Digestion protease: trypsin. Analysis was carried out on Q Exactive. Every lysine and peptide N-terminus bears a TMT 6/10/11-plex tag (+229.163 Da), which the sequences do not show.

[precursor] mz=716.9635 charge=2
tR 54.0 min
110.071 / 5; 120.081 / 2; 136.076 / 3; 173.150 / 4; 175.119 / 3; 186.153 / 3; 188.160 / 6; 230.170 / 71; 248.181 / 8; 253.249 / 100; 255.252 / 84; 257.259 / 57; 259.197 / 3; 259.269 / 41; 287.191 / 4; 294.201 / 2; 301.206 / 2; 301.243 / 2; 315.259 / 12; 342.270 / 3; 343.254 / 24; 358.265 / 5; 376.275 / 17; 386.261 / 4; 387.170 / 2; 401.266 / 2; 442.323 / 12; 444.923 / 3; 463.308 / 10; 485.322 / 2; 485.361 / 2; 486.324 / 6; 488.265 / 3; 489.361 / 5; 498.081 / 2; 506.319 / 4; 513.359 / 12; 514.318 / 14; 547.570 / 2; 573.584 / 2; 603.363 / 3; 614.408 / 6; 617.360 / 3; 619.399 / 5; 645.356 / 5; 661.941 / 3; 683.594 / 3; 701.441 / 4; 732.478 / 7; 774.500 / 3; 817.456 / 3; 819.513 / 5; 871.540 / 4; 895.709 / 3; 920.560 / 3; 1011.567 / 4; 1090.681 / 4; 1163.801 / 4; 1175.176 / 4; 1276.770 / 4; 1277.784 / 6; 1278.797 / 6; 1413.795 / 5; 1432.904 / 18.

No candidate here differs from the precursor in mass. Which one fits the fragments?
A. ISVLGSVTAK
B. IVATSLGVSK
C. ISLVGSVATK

B, that is, IVATSLGVSK. Tally of matched b and y ions: 3 for A, 12 for B and 3 for C.

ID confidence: 0.99
Ion assignments: 376.275: y1; 463.308: y2; 619.399: y4; 732.478: y5; 819.513: y6; 920.560: y7; 343.254: b1; 442.323: b2; 513.359: b3; 614.408: b4; 701.441: b5; 871.540: b7; 358.265: y1-H2O; 315.259: a1; 485.361: a3; 1432.904: p; 230.170: cleaved tag